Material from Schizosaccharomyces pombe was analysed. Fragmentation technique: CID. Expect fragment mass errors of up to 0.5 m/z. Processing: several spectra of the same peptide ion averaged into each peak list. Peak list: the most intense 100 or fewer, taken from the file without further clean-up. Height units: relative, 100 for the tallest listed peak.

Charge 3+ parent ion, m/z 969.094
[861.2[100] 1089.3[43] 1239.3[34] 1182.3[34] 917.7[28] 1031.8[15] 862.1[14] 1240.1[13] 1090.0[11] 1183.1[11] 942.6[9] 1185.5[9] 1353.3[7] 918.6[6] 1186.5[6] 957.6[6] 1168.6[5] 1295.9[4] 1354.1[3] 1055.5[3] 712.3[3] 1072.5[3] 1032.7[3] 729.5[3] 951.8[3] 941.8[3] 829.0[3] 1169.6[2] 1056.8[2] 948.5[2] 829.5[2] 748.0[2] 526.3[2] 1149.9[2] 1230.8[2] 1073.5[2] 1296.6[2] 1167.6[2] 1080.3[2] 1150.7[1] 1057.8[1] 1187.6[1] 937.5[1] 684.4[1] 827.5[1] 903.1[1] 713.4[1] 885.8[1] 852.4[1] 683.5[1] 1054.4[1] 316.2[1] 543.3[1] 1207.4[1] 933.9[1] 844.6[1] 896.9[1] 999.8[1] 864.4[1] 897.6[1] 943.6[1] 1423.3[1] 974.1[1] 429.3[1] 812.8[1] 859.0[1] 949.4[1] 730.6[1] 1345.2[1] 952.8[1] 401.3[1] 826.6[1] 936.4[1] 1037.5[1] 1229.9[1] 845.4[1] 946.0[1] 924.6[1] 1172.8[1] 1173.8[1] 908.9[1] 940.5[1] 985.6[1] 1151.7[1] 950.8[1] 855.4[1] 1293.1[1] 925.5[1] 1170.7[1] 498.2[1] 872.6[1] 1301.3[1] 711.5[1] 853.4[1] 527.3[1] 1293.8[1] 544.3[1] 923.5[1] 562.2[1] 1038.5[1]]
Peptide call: AEDLNWDDIIPEEEM[+15.9949]ERIEEEER
Match confidence: 99%
Next best: none found
Monoisotopic mass: 2904.2607 Da
Matched intensity: 69%
Bonds covered: 9 of 22
Source protein: Chromodomain helicase hrp1 (hrp1, Q9US25)
Annotation: 748.0 [y11^2]; 861.2 [y13^2]; 917.7 [y14^2]; 1031.8 [y16^2]; 1089.3 [y17^2]; 1182.3 [y18^2]; 1239.3 [y19^2]; 1295.9 [y20^2]; 1353.3 [y21^2]; 729.5 [b6]; 1072.5 [b9]; 1185.5 [b10]; 526.3 [b5-NH3]; 712.3 [b6-NH3]; 1055.5 [b9-NH3]; 1168.6 [b10-NH3]; 942.6 [y7-H2O or b8-NH3]; 527.3 [b5-NH3 M+1]; 713.4 [b6-NH3 M+1]; 730.6 [b6 M+1]; 1073.5 [b9 M+1]; 1169.6 [b10-NH3 M+1]; 1186.5 [b10 M+1]